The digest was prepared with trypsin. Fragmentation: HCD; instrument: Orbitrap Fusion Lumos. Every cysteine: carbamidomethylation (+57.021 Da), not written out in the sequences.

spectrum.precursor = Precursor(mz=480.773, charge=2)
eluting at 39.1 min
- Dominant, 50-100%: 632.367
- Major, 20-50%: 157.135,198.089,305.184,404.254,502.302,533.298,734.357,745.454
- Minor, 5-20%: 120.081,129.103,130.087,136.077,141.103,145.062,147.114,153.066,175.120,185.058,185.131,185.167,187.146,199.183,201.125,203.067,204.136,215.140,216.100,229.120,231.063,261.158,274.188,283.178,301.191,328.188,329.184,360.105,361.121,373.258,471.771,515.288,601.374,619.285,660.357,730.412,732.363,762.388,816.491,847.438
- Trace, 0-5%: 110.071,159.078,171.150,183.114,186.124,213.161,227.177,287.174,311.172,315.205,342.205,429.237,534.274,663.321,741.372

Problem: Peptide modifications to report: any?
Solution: The answer is no.

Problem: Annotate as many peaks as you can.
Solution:
129.103 y1-H2O
130.087 y1-NH3
145.062 b2
147.114 y1
157.135 int. AI-CO
159.078 int. SA
183.114 int. VT-H2O
185.131 int. AI
185.167 int. IV-CO
186.124 y2-H2O
198.089 b3-H2O
201.125 int. VT
204.136 y2
213.161 int. IV
216.100 b3
229.120 int. VE
287.174 y3-H2O
301.191 a4
305.184 y3
311.172 b4-H2O
328.188 int. VEV
329.184 b4
342.205 int. IVE
404.254 y4
429.237 int. VEVT
471.771 precursor-H2O++
515.288 y5-H2O
533.298 y5
632.367 y6
745.454 y7
816.491 y8

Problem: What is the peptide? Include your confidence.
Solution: GSAIVEVTGK
Probability correct: 0.90
Not ruled out: none

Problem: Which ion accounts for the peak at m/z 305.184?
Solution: m/z 305.184 corresponds to y3, i.e. the last 3 residues (TGK), charge 1+.